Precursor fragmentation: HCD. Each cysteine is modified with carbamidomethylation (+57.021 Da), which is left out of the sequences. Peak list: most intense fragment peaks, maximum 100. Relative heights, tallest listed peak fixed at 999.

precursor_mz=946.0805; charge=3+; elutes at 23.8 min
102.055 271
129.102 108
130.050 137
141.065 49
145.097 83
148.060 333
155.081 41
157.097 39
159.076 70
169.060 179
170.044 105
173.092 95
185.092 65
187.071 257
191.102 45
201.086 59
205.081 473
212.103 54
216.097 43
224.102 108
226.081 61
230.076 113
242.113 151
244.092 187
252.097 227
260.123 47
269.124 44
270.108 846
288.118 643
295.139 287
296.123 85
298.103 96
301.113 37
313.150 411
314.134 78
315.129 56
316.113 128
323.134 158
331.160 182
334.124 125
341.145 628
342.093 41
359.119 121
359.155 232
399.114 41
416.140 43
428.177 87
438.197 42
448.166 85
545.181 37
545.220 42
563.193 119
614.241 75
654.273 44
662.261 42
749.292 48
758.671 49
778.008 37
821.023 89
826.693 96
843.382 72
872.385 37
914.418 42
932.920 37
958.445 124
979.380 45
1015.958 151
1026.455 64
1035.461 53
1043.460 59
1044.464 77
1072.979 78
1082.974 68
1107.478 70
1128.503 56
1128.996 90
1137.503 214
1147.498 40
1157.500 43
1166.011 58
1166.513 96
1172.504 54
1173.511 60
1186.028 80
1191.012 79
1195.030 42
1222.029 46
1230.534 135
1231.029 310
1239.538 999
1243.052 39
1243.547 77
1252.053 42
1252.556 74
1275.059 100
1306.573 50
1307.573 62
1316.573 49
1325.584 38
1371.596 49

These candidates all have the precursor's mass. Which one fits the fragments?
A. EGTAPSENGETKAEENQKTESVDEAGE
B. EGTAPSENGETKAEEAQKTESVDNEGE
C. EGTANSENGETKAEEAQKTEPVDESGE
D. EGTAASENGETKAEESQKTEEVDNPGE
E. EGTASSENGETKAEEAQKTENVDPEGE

B. Matched b and y ions stand at 14 for A, 24 for B, 9 for C, 9 for D and 12 for E.

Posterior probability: 0.99
Peak assignments: 148.060 [y1] | 205.081 [y2] | 334.124 [y3] | 448.166 [y4] | 563.193 [y5] | 662.261 [y6] | 749.292 [y7] | 979.380 [y9] | 1107.478 [y10] | 1306.573 [y12] | 932.920 [y17++] | 1082.974 [y20++] | 1147.498 [y21++] | 1191.012 [y22++] | 1239.538 [y23++] | 1275.059 [y24++] | 1325.584 [y25++] | 187.071 [b2] | 288.118 [b3] | 359.155 [b4] | 1044.464 [b20++] | 1195.030 [b23++] | 1252.053 [b24++] | 1316.573 [b25++] | 130.050 [y1-H2O] | 316.113 [y3-H2O] | 545.181 [y5-H2O] | 1230.534 [y23-H2O++] | 1231.029 [y23-NH3++] | 169.060 [b2-H2O] | 270.108 [b3-H2O] | 341.145 [b4-H2O] | 438.197 [b5-H2O] | 654.273 [b7-H2O] | 1035.461 [b20-H2O++] | 1128.996 [b22-NH3++] | 1186.028 [b23-H2O++] | 1243.052 [b24-H2O++] | 1243.547 [b24-NH3++] | 1307.573 [b25-H2O++] | 102.055 [a1] | 159.076 [a2] | 260.123 [a3] | 331.160 [a4] | 145.097 [internal-TA-CO] | 155.081 [internal-TA-H2O] | 157.097 [internal-PS-CO] | 173.092 [internal-TA] | 185.092 [internal-PS] | 201.086 [internal-AE] | 216.097 [internal-EN-CO] | 226.081 [internal-EN-H2O] | 230.076 [internal-DN] | 244.092 [internal-EN] | 296.123 [internal-PSE-H2O] | 301.113 [internal-ENG] | 314.134 [internal-PSE] | 359.119 [internal-DNE] | 416.140 [internal-DNEG] | 428.177 [internal-PSEN] | 614.241 [internal-PSENGE] | 1252.556 [b24++ isotope]